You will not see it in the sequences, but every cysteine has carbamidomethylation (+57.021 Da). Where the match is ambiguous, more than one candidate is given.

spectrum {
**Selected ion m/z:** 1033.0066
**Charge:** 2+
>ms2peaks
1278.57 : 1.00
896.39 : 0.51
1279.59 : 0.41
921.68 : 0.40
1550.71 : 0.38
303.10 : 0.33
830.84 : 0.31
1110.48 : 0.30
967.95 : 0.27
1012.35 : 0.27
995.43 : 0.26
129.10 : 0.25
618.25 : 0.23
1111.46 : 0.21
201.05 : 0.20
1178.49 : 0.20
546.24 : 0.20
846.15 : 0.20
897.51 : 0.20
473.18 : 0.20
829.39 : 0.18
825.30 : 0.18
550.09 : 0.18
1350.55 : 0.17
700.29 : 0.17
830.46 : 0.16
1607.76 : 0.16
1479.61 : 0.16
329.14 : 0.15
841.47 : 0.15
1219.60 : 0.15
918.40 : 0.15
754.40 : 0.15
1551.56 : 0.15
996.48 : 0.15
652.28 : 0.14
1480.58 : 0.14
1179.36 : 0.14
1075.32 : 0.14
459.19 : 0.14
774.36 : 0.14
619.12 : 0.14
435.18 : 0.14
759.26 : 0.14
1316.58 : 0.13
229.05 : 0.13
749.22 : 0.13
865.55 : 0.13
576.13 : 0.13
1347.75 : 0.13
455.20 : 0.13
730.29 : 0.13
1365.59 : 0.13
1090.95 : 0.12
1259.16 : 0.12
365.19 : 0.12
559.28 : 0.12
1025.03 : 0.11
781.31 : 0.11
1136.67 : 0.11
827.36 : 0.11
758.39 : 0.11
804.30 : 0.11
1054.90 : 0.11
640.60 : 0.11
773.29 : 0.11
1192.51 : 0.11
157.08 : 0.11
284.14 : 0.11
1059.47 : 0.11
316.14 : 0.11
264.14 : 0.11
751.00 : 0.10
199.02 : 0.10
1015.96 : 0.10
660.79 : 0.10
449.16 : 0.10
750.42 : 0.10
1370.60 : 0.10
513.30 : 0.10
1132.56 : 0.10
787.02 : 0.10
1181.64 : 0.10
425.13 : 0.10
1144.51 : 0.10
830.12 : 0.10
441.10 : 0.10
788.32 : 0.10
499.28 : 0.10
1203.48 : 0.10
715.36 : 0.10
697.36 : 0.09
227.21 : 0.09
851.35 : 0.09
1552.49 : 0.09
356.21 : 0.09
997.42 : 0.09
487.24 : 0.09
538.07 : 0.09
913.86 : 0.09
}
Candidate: IKSEGANSPADVFMTVDAGR
ID confidence: 0.98
Other candidates: none
Modified residues: none
Error: +2.0 ppm
Backbone bonds with an ion: 13 of 19
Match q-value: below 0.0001
Protein: Extracellular solute-binding protein, family 1 (Tery_3377, Q10Z45)
Protein positions: 76-95
Fragment matches: 157.08 y1-H2O, 303.10 y3, 329.14 b3, 441.10 b4-NH3, 487.24 a5, 618.25 y6, 700.29 b7, 749.22 y7, 759.26 a8, 804.30 y16^2, 896.39 y8, 897.51 y8 isotope, 995.43 y9, 996.48 y9 isotope, 1110.48 y10, 1111.46 y10 isotope, 1181.64 y11, 1278.57 y12, 1279.59 y12 isotope, 1316.58 b13, 1365.59 y13, 1479.61 y14, 1480.58 y14 isotope, 1550.71 y15, 1551.56 y15 isotope, 1607.76 y16

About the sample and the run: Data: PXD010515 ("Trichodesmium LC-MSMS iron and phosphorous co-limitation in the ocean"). Sample species: Trichodesmium erythraeum IMS101. The proteins were cleaved with trypsin. Run on Orbitrap Fusion. Expect fragment mass errors of up to 0.5 m/z.